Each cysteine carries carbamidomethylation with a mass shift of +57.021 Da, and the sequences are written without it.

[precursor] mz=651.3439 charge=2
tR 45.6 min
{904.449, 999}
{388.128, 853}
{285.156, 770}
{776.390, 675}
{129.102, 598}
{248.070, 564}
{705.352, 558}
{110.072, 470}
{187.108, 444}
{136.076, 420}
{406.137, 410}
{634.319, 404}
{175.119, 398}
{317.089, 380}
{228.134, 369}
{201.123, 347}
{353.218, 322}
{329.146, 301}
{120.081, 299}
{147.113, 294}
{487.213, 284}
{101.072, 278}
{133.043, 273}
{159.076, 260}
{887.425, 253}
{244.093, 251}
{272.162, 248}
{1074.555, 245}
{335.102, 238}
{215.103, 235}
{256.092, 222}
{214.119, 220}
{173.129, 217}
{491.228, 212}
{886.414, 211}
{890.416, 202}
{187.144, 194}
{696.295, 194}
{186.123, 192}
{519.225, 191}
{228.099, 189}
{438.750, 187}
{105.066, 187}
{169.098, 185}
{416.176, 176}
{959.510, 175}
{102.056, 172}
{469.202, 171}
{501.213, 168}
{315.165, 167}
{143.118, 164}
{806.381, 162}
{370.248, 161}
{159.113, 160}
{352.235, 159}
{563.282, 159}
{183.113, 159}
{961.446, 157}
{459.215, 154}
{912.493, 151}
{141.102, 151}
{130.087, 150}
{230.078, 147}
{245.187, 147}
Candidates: {"LNGIQAAAETASR": "99%"}
Backbone bonds with an ion: 8 of 12 | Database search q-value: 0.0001 | From protein: Uncharacterized protein (GL50803_0015918, A8BST0) | Residues: 47-59 | Taxon: Giardia intestinalis | Precursor neutral mass: 1300.673 Da | Order taken from the database: L1-N2, E9-S12
Ions assigned: 101.072 Q immonium, 102.056 E immonium, 175.119 y1, 214.119 int AAA, 228.134 b2, 285.156 b3, 563.282 y5, 634.319 y6, 705.352 y7, 776.390 y8, 887.425 y9-NH3, 904.449 y9, 1074.555 y11

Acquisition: Organism: Giardia lamblia ATCC 50803. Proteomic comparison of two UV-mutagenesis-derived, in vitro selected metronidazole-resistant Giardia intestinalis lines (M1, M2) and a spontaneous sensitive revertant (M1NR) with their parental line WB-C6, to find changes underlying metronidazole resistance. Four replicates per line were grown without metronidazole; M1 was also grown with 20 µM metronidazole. Sample details: material: trophozoite cells; medium: TYI-S-33; strain: WB-C6; genotype: parental, metronidazole sensitive. The protein sample was treated with trypsin for digestion. Recorded with HCD fragmentation (instrument: Q Exactive Plus).